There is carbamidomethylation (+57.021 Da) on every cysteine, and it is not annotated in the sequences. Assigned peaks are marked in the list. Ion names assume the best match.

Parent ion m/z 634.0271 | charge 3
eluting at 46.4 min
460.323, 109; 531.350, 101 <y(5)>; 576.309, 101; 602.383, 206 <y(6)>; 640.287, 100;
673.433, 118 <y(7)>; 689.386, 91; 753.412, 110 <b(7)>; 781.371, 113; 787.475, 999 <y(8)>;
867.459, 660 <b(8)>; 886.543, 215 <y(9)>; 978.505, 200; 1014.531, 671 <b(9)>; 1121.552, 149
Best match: KVPDLAENFVNAAASLLK (prob. 90%)
Mods: none
Calculated mass: 1899.0466 Da
Precursor error: +6.8 ppm
Matched intensity: 78%
Bonds covered: 7 of 17
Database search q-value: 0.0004
Order not shown by the fragments: K1-E7, A14-K18

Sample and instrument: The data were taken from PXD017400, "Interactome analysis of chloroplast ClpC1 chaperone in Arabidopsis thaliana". The sample was taken from Arabidopsis thaliana. Experimental condition: material: rosette leaf, StrepTactin affinity eluate. Digest: trypsin. Measurements were performed with Q Exactive as the instrument.